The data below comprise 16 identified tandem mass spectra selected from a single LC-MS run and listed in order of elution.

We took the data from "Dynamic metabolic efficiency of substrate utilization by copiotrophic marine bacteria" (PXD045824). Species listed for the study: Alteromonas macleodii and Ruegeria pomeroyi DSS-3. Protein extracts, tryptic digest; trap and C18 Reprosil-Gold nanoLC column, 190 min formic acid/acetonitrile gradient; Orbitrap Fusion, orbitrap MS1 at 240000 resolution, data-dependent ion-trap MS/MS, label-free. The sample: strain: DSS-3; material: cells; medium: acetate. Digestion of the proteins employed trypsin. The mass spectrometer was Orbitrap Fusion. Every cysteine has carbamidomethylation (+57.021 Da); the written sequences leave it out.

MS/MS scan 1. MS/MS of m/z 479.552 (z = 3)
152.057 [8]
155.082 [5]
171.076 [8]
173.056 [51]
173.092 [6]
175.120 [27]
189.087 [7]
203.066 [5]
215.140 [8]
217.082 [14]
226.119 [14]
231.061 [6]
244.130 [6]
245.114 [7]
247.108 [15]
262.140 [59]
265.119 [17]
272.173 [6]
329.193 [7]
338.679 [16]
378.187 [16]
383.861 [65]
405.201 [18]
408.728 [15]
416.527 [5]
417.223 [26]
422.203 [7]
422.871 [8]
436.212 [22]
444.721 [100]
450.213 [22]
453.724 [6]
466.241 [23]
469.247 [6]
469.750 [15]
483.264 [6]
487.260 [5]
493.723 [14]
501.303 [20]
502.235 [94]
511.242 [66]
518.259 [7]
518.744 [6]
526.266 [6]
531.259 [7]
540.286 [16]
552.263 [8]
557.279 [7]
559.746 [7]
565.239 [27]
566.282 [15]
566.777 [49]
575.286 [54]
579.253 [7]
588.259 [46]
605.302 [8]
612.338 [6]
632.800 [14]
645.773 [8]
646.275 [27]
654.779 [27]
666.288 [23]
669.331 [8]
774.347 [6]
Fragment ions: 262.140 y2 +DK | 189.087 y3^2 +D | 469.247 y7^2 | 575.286 y9^2 +PD | 383.861 y9^3 | 632.800 y10^2 +D | 422.203 y10^3 | 173.056 b2 +GD | 588.259 b10^2 | 645.773 b11^2 +D | 244.130 y2-18 | 245.114 y2-17 | 566.282 y9-18^2 | 566.777 y9-17^2 | 579.253 b10-18^2
Peptide candidates:
#1 GDDPDRTRFDDK: secure
Modifications: none
Neutral mass: 1435.634 Da
Stretches of unproven order: G1-D2, P4-D5, R6-F9

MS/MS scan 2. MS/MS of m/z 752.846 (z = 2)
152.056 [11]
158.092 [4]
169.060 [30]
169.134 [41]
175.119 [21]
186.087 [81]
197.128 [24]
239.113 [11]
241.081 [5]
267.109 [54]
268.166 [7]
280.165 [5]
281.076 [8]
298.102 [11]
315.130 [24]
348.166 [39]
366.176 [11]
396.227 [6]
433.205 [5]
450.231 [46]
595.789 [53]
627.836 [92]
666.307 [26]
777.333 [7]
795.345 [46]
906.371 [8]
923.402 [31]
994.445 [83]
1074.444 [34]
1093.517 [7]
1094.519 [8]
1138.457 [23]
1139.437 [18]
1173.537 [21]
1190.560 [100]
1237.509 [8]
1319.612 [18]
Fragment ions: 175.119 y1 +R | 450.231 y4 +STS | 666.307 y6 +TD | 795.345 y7 +E | 923.402 y8 +Q | 994.445 y9 +A | 1093.517 y10 +V | 1190.560 y11 +P | 595.789 y11^2 | 1319.612 y12 +E | 186.087 b2 +GQ | 315.130 b3 +E | 433.205 y4-17 | 777.333 y7-18 | 906.371 y8-17 | 1173.537 y11-17 | 169.060 b2-17 | 298.102 b3-17 | 158.092 a2 | 169.134 internal PV-28 | 197.128 internal PV | 268.166 internal PVA | 396.227 internal PVAQ | 1094.519 y10 isotope
Peptide candidates:
#1 GQEPVAQETDSTSR: secure
Modifications: none
Neutral mass: 1503.677 Da
Stretches of unproven order: G1-Q2, T9-D10, S11-S13

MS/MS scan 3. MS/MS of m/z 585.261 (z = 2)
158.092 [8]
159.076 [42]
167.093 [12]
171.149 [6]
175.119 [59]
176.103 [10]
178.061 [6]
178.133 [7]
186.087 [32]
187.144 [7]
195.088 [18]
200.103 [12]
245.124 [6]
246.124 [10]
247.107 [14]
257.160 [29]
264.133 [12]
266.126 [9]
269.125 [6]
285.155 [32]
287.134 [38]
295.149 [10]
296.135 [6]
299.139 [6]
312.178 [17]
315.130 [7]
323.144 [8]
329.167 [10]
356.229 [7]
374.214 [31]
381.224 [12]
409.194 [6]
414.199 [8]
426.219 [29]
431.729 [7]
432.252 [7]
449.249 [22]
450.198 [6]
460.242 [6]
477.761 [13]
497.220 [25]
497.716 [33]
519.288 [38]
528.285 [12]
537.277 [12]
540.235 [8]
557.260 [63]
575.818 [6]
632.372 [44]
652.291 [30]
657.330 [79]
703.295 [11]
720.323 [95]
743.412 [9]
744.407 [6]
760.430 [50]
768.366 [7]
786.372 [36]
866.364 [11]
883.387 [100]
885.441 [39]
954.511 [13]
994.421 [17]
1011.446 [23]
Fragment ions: 175.119 y1 +R | 312.178 y2 +H | 426.219 y3 +N | 557.260 y4 +M | 720.323 y5 +Y | 883.387 y6 +Y | 1011.446 y7 +Q | 159.076 b2 +SA | 287.134 b3 +Q | 450.198 b4 +Y | 158.092 y1-17 | 295.149 y2-17 | 409.194 y3-17 | 540.235 y4-17 | 703.295 y5-17 | 866.364 y6-17 | 994.421 y7-17 | 497.716 y7-17^2 | 269.125 b3-18 | 200.103 internal AQ
Peptide candidates:
#1 SAQYYMNHR: secure
Modifications: none
Neutral mass: 1168.507 Da
Stretches of unproven order: S1-A2
Further peaks fit a co-eluting peptide: LTGHQISAVSR [z=2] - 519.288 y5 | 537.277 b5 | 632.372 y6 | 760.430 y7 | 954.511 y9

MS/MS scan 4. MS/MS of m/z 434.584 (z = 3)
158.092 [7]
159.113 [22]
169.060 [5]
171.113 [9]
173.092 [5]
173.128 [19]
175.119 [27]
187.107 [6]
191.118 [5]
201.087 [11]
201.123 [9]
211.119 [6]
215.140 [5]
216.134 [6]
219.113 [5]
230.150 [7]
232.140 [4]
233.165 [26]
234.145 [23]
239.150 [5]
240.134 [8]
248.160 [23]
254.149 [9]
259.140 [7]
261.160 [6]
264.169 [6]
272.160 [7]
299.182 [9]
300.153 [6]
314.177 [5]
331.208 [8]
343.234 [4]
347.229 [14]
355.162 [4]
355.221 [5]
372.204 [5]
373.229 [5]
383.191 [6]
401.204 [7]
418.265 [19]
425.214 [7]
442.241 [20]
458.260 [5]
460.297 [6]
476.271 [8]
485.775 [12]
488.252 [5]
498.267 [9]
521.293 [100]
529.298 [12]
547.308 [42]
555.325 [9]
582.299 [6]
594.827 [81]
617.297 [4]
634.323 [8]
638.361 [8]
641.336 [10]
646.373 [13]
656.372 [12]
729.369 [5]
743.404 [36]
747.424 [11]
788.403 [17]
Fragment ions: 234.145 y2 +SK | 347.229 y3 +L | 476.271 y4 +E | 547.308 y5 +A | 646.373 y6 +V | 747.424 y7 +T | 442.241 b4 | 555.325 b5 +I | 656.372 b6 +T | 216.134 y2-18 | 458.260 y4-18 | 529.298 y5-18 | 239.150 b2-18 | 240.134 b2-17 | 425.214 b4-17 | 638.361 b6-18 | 254.149 internal GIT-18 | 272.160 internal GIT | 300.153 internal VAE | 401.204 internal TVAE
Peptide candidates:
#1 KQQGITVAELSK: secure
Modifications: none
Neutral mass: 1300.730 Da
Stretches of unproven order: K1-G4, S11-K12

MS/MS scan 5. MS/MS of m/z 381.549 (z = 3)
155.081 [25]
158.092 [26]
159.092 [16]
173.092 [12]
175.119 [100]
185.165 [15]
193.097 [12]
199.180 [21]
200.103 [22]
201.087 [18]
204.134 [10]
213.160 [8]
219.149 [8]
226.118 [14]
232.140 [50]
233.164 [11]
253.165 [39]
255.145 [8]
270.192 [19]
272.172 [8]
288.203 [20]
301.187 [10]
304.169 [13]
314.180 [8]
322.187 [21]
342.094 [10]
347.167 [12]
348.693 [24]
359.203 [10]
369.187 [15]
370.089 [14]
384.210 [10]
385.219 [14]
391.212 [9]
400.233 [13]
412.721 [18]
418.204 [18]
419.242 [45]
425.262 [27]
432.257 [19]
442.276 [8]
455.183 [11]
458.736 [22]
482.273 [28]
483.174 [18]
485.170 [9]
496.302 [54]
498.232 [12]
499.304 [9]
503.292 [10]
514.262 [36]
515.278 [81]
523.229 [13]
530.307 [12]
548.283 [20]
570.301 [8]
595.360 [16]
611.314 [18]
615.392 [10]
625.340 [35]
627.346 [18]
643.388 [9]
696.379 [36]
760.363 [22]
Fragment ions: 175.119 y1 +R | 322.187 y2 +F | 419.242 y3 +P | 548.283 y4 +E | 760.363 y6 +PD | 458.736 y7^2 +R | 515.278 y8^2 +L | 595.360 b5 | 158.092 y1-17 | 199.180 a2 | 369.187 internal RPD | 482.273 internal LRPD | 498.232 internal RPDE
Peptide candidates:
#1 LLRPDEPFR: secure
Modifications: none
Neutral mass: 1141.625 Da
Stretches of unproven order: P4-D5

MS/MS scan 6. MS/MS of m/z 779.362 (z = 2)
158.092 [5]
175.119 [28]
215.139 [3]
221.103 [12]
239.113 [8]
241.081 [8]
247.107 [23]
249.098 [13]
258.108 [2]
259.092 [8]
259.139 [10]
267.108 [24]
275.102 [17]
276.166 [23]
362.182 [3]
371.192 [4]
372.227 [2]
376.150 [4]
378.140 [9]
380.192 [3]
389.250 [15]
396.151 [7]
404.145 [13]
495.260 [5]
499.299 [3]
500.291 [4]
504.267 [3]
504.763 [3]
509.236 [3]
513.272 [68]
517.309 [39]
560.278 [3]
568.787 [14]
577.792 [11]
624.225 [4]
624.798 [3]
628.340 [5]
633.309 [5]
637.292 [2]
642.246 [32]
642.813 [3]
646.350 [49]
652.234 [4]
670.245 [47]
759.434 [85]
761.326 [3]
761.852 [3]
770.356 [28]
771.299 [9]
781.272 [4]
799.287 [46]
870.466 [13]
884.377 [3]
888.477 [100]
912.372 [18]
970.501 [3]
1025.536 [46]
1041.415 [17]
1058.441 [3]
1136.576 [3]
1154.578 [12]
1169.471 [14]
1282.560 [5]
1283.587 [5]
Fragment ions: 175.119 y1 +R | 276.166 y2 +T | 389.250 y3 +I | 517.309 y4 +Q | 646.350 y5 +E | 759.434 y6 +L | 888.477 y7 +E | 1025.536 y8 +H | 513.272 y8^2 | 1154.578 y9 +E | 577.792 y9^2 | 275.102 b2 +(-17.03)-QY | 404.145 b3 +E | 670.245 b5 +EH | 799.287 b6 +E | 912.372 b7 +L | 1041.415 b8 +E | 1169.471 b9 +Q | 1282.560 b10 +I | 158.092 y1-17 | 259.139 y2-17 | 372.227 y3-17 | 499.299 y4-18 | 628.340 y5-18 | 870.466 y7-18 | 504.267 y8-18^2 | 504.763 y8-17^2 | 1136.576 y9-18 | 568.787 y9-18^2 | 633.309 y10-18^2 | 652.234 b5-18 | 781.272 b6-18 | 247.107 a2 | 376.150 a3 | 884.377 a7 | 770.356 precursor-18^2 | 215.139 internal IT | 239.113 internal EH-28 | 241.081 internal EE-18 | 249.098 internal EH-18 | 258.108 internal EQ | 259.092 internal EE | 267.108 internal EH | 362.182 internal HEL-18 | 371.192 internal LEQ | 378.140 internal EEH-18 | 380.192 internal HEL | 396.151 internal EEH | 509.236 internal EHEL
Peptide candidates:
#1 (-17.03)-QYEEHELEQITR: secure
Modifications: cyclisation to pyroglutamate on the N-terminus
Neutral mass: 1556.709 Da
Stretches of unproven order: Q1-Y2

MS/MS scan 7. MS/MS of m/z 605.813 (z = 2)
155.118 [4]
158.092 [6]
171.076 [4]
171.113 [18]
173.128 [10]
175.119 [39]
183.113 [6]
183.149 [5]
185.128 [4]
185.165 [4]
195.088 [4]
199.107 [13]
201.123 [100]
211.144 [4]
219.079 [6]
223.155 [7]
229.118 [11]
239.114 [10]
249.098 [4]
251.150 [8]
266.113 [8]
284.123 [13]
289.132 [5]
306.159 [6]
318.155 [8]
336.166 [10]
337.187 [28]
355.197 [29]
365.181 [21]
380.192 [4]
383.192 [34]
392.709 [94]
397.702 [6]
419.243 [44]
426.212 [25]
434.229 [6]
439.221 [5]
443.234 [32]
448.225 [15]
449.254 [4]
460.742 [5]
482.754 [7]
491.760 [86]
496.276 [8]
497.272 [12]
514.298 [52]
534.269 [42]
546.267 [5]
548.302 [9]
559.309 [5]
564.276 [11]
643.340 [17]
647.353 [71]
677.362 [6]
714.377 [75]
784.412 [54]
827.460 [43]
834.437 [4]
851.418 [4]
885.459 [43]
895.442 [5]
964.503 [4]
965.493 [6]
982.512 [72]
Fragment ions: 175.119 y1 +R | 306.159 y2 +M | 419.243 y3 +L | 534.269 y4 +D | 647.353 y5 +L | 784.412 y6 +H | 392.709 y6^2 | 885.459 y7 +T | 443.234 y7^2 | 982.512 y8 +P | 491.760 y8^2 | 548.302 y9^2 +L | 229.118 b2 +DL | 564.276 b5 +PTH | 677.362 b6 +L | 158.092 y1-17 | 289.132 y2-17 | 434.229 y7-18^2 | 964.503 y8-18 | 965.493 y8-17 | 482.754 y8-18^2 | 546.267 b5-18 | 201.123 a2 | 171.113 internal PT-28 | 183.149 internal LP-28 | 199.107 internal PT | 211.144 internal LP | 223.155 internal HL-28 | 239.114 internal TH | 251.150 internal HL | 318.155 internal PTH-18 | 336.166 internal PTH
Peptide candidates:
#1 DLPTHLDLMR: secure
Modifications: none
Neutral mass: 1209.611 Da
Stretches of unproven order: none

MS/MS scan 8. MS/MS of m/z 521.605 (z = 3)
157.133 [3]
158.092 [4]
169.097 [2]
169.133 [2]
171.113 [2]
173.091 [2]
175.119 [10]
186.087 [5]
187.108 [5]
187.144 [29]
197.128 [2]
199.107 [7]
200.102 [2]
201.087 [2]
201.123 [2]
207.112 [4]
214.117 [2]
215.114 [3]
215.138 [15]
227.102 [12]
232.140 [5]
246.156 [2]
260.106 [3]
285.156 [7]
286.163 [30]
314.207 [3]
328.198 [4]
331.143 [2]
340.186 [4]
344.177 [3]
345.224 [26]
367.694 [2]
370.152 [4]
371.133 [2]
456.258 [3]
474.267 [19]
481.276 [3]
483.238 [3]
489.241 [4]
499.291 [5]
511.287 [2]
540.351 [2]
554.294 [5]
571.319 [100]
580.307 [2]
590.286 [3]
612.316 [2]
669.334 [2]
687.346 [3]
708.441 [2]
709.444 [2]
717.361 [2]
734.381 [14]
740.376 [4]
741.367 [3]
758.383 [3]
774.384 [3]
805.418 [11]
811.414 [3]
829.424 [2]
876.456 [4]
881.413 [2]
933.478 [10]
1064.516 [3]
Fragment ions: 175.119 y1 +R | 232.140 y2 +G | 345.224 y3 +L | 474.267 y4 +E | 571.319 y5 +P | 286.163 y5^2 | 734.381 y6 +Y | 367.694 y6^2 | 805.418 y7 +A | 876.456 y8 +A | 933.478 y9 +G | 1064.516 y10 +M | 215.138 b2 +TL | 314.207 b3 +V | 499.291 b5 +GQ | 687.346 b7 +MG | 758.383 b8 +A | 829.424 b9 +A | 158.092 y1-17 | 215.114 y2-17 | 328.198 y3-17 | 456.258 y4-18 | 554.294 y5-17 | 717.361 y6-17 | 197.128 b2-18 | 481.276 b5-18 | 612.316 b6-18 | 669.334 b7-18 | 740.376 b8-18 | 811.414 b9-18 | 187.144 a2 | 171.113 internal LG | 186.087 internal GQ | 199.107 internal PE-28 | 200.102 internal GAA | 227.102 internal PE | 260.106 internal QM | 285.156 internal VGQ | 331.143 internal MGAA | 340.186 internal PEL
Peptide candidates:
#1 TLVGQMGAAYPELGR: secure
Modifications: none
Neutral mass: 1561.793 Da
Stretches of unproven order: T1-L2, G4-Q5

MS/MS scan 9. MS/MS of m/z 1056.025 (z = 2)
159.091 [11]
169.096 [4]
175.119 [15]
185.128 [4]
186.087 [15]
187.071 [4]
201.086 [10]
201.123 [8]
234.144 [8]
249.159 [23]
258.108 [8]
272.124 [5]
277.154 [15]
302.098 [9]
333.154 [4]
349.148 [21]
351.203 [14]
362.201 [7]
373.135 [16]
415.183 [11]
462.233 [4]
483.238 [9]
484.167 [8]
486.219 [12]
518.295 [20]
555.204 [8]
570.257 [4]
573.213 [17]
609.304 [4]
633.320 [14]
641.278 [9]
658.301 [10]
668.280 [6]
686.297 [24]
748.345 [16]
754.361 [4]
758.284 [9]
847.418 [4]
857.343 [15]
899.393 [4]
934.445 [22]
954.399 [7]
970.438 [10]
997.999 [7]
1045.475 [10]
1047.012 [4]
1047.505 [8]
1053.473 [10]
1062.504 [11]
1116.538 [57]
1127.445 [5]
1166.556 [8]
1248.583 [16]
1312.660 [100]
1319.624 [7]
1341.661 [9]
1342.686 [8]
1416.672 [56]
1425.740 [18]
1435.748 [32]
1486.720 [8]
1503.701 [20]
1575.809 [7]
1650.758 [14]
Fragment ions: 1116.538 y10 | 1312.660 y12 +PV | 1425.740 y13 +I | 201.086 b2 +AE | 272.124 b3 +A | 573.213 b6 +GED | 686.297 b7 +I | 555.204 b6-18 | 668.280 b7-18 | 658.301 a7 | 1047.012 precursor-18^2 | 1047.505 precursor-17^2 | 258.108 internal EAG | 302.098 internal GED | 351.203 internal PVPG | 373.135 internal AGED | 415.183 internal GEDI
Peptide candidates:
#1 AEAGEDIIPVPGSEEEEVIK: probable
Modifications: none
Neutral mass: 2110.035 Da
Stretches of unproven order: A1-E2, G4-D6, P9-V10, P11-K20
Further peaks fit a co-eluting peptide: IYGQFSPAWQSVDDGVQSK [z=2] - 234.144 y2 | 277.154 b2 | 362.201 y3 | 462.233 b4 | 518.295 y5 | 609.304 b5 | 633.320 y6 | 748.345 y7 | 847.418 y8 | 934.445 y9 | 1062.504 y10 | 1248.583 y11 | 1319.624 y12 | 1416.672 y13 | 1503.701 y14

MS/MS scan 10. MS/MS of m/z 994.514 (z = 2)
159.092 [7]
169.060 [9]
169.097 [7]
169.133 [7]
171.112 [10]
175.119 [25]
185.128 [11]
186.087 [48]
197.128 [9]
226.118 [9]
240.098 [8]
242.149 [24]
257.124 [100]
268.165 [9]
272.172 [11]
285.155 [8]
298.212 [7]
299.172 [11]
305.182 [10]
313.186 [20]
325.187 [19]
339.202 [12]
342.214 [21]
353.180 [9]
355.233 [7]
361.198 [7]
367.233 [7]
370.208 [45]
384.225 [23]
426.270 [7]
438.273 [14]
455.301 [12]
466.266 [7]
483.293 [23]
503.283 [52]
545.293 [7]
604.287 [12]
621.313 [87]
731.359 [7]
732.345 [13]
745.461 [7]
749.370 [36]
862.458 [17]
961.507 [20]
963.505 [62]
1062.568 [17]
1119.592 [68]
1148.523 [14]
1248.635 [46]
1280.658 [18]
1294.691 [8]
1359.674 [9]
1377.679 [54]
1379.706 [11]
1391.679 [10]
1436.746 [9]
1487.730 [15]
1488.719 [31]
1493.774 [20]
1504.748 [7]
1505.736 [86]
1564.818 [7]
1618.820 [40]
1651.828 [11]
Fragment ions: 175.119 y1 +R | 361.198 y2 +W | 621.313 y4 +PY | 749.370 y5 +Q | 862.458 y6 +I | 963.505 y7 +T | 1062.568 y8 +V | 1119.592 y9 +G | 1248.635 y10 +E | 1377.679 y11 +E | 1505.736 y12 +Q | 1618.820 y13 +I | 186.087 b2 +GQ | 257.124 b3 +A | 370.208 b4 +L | 483.293 b5 +I | 604.287 y4-17 | 732.345 y5-17 | 1359.674 y11-18 | 1487.730 y12-18 | 1488.719 y12-17 | 169.060 b2-17 | 240.098 b3-17 | 353.180 b4-17 | 466.266 b5-17 | 342.214 a4 | 185.128 internal AL | 226.118 internal QP | 242.149 internal IQ | 298.212 internal ALI | 313.186 internal QAL | 339.202 internal IQP | 355.233 internal LIQ | 426.270 internal QALI | 159.092 W immonium
Peptide candidates:
#1 GQALIQEEGVTIQPYWR: secure
Modifications: none
Neutral mass: 1987.013 Da
Stretches of unproven order: G1-Q2, P14-Y15

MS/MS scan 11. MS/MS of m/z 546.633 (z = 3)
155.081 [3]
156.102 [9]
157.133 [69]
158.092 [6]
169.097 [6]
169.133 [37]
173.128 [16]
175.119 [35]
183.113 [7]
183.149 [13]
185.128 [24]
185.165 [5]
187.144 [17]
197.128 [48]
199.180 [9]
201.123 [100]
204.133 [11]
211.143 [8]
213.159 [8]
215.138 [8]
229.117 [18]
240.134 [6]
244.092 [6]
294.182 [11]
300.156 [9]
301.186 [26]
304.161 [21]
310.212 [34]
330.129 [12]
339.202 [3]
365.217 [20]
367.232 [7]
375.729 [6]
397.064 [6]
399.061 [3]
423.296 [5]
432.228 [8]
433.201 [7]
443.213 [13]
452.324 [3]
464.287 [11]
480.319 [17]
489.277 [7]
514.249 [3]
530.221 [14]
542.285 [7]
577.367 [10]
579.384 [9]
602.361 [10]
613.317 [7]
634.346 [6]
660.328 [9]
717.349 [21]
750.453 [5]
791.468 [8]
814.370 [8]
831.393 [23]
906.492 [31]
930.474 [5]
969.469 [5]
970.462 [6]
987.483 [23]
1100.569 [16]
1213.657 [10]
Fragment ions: 175.119 y1 +R | 304.161 y2 +E | 433.201 y3 +E | 660.328 y5 +LN | 717.349 y6 +G | 831.393 y7 +N | 930.474 y8 +V | 987.483 y9 +G | 1100.569 y10 +L | 1213.657 y11 +L | 229.117 b2 +DI | 158.092 y1-17 | 530.221 y4-17 | 814.370 y7-17 | 969.469 y9-18 | 970.462 y9-17 | 201.123 a2 | 310.212 internal IPV | 423.296 internal IPVL | 480.319 internal PVLLG | 579.384 internal PVLLGV
Peptide candidates:
#1 DIPVLLGVNGLNEER: secure
Modifications: none
Neutral mass: 1636.877 Da
Stretches of unproven order: D1-I2, P3-V4, L11-N12

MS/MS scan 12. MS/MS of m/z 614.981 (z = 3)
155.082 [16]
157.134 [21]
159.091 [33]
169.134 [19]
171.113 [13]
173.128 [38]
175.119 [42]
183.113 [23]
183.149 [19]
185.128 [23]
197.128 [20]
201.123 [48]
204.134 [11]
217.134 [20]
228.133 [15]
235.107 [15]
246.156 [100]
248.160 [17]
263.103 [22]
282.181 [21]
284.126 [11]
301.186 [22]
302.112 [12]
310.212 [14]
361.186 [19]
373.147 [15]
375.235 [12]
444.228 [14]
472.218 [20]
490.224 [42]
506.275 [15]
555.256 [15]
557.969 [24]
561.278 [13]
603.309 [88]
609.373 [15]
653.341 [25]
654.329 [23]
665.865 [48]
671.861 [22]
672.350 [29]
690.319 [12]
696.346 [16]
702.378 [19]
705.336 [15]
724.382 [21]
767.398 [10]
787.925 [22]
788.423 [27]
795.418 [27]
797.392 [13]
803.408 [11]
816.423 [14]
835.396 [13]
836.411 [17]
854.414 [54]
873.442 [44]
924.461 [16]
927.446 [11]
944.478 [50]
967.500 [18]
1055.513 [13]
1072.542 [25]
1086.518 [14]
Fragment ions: 175.119 y1 +R | 246.156 y2 +A | 361.186 y3 +D | 490.224 y4 +E | 603.309 y5 +I | 702.378 y6 +V | 816.423 y7 +N | 873.442 y8 +G | 944.478 y9 +A | 1072.542 y10 +Q | 201.123 b2 +VT | 472.218 y4-18 | 927.446 y9-17 | 1055.513 y10-17 | 183.113 b2-18 | 282.181 b3-18 | 654.329 b6-18 | 173.128 a2 | 171.113 internal VA | 228.133 internal VQ | 302.112 internal DW | 159.091 W immonium
Peptide candidates:
#1 VTVADWVQAGNVIEDAR: secure
Modifications: none
Neutral mass: 1841.921 Da
Stretches of unproven order: V1-T2, V3-V7
Further peaks fit a co-eluting peptide: STAAILAEPGELEAEWR [z=3] - 561.278 y4 | 690.319 y5 | 803.408 y6 | 1086.518 y9

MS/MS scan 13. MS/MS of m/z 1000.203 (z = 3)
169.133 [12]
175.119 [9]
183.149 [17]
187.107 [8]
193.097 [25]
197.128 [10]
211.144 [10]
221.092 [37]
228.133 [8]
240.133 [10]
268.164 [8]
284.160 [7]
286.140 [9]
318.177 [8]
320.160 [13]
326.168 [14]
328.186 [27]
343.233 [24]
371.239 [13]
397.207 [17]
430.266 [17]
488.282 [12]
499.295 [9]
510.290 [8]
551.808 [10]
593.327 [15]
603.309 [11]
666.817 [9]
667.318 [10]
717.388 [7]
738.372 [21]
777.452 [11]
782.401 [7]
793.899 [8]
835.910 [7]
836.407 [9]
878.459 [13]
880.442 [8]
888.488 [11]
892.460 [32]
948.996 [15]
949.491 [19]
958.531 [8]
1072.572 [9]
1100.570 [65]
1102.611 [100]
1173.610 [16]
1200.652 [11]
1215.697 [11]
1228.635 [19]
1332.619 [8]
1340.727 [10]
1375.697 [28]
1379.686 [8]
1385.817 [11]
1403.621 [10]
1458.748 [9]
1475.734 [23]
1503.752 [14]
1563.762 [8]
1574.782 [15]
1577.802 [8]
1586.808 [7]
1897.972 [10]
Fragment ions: 343.233 y3 +PVK | 430.266 y4 +S | 593.327 y5 +Y | 777.452 y7 +AI | 1102.611 y10 +PID | 551.808 y10^2 | 1215.697 y11 +I | 1385.817 y13 +GL | 221.092 b2 +GY | 320.160 b3 +V | 1332.619 b12 | 666.817 b12^2 | 835.910 b16^2 | 948.996 b18^2 +LI | 193.097 a2 | 268.164 internal PIG | 284.160 internal SPV | 326.168 internal PID | 397.207 internal DAPI | 510.290 internal PIDAI | 667.318 b12^2 isotope | 836.407 b16^2 isotope | 949.491 b18^2 isotope
Peptide candidates:
#1 GYVSADKNRPEDAPIGLIPIDAIYSPVK: probable
Modifications: none
Neutral mass: 2997.587 Da
Stretches of unproven order: G1-Y2, S4-D12, A13-I15, P19-D21, A22-I23, P26-K28

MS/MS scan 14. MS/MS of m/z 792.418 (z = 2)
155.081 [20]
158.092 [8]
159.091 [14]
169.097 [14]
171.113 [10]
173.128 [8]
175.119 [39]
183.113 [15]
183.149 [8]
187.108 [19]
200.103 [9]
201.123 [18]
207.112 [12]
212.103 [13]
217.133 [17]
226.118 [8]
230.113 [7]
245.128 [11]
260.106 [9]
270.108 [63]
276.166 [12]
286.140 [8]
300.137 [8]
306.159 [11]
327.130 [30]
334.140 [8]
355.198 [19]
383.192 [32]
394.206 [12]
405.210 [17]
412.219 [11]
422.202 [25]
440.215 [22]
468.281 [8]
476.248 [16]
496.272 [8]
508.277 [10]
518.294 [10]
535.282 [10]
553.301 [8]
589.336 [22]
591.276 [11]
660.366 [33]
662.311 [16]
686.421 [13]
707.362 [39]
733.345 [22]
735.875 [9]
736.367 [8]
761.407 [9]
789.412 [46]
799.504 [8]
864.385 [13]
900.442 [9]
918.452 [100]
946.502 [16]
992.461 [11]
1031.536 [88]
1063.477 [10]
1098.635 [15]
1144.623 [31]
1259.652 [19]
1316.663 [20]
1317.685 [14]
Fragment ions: 175.119 y1 +R | 405.210 y3 +TE | 518.294 y4 +L | 589.336 y5 +A | 660.366 y6 +A | 789.412 y7 +E | 918.452 y8 +E | 1031.536 y9 +L | 1144.623 y10 +L | 1259.652 y11 +D | 1316.663 y12 +G | 707.362 y13^2 +P | 735.875 y14^2 +G | 171.113 b2 +LG | 440.215 b5 +PGD | 553.301 b6 +L | 158.092 y1-17 | 900.442 y8-18 | 422.202 b5-18 | 535.282 b6-18 | 412.219 a5 | 155.081 internal GP | 212.103 internal GPG | 270.108 internal PGD | 327.130 internal GPGD | 383.192 internal PGDL
Peptide candidates:
#1 LGPGDLLEEAALTER: secure
Modifications: none
Neutral mass: 1582.821 Da
Stretches of unproven order: T13-E14
Further peaks fit a co-eluting peptide: EVGSQAVSYTTGVPAMIGAAQVLK [z=3] - 286.140 b3 | 686.421 y7 | 799.504 y8 | 1098.635 y11

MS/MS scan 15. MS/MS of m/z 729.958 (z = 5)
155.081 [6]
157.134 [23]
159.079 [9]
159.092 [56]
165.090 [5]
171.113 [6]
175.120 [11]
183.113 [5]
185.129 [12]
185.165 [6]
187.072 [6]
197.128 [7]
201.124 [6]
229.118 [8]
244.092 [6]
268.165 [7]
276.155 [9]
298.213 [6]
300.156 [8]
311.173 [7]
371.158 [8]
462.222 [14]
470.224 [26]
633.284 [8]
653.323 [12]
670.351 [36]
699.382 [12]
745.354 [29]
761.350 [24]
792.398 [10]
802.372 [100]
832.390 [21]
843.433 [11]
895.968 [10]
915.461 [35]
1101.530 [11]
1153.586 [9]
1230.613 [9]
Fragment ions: 276.155 y2 +EK | 462.222 y4 +AD | 745.354 y6 +PW | 802.372 y7 +G | 915.461 y8 +I | 1101.530 y9 +W | 171.113 b2 +LG | 670.351 b7 | 1153.586 b12 | 311.173 b4-18 | 653.323 b7-17 | 155.081 internal PG | 157.134 internal AL-28 | 183.113 internal LS-18 | 185.129 internal AL | 187.072 internal AD | 201.124 internal LS | 229.118 internal EV | 268.165 internal IPG | 300.156 internal AID | 371.158 internal PGSE | 470.224 internal PGSEV | 633.284 internal PGSEVY | 159.092 W immonium
Peptide candidates:
#1 LGASVQNIPGSEVYQALSSGAIDGTEWIGPWADEK: probable
Modifications: none
Neutral mass: 3644.754 Da
Stretches of unproven order: L1-G2, A3-N7, I8-E12, V13-E26, P30-W31, A32-D33, E34-K35

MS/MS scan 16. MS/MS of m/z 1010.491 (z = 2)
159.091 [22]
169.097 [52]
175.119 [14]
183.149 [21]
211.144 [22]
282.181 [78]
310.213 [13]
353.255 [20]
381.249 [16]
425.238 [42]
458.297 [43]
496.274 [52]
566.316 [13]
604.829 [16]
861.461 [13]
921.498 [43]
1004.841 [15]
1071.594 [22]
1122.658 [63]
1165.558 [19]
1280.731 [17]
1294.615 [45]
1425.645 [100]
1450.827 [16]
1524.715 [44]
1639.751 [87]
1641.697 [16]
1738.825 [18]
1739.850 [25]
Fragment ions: 175.119 y1 +R | 566.316 y4 +FLM | 921.498 y7 +LNQ | 1165.558 y9 +ED | 1294.615 y10 +E | 1425.645 y11 +M | 1524.715 y12 +V | 1639.751 y13 +D | 1738.825 y14 +V | 169.097 b2 +AP | 282.181 b3 +L | 381.249 b4 +V | 496.274 b5 +D | 353.255 a4 | 183.149 internal PL-28 | 211.144 internal PL | 310.213 internal PLV | 425.238 internal PLVD
Peptide candidates:
#1 APLVDVMEEDLNQFLMR: probable
Modifications: none
Neutral mass: 2018.967 Da
Stretches of unproven order: A1-P2, E9-D10, L11-Q13, F14-M16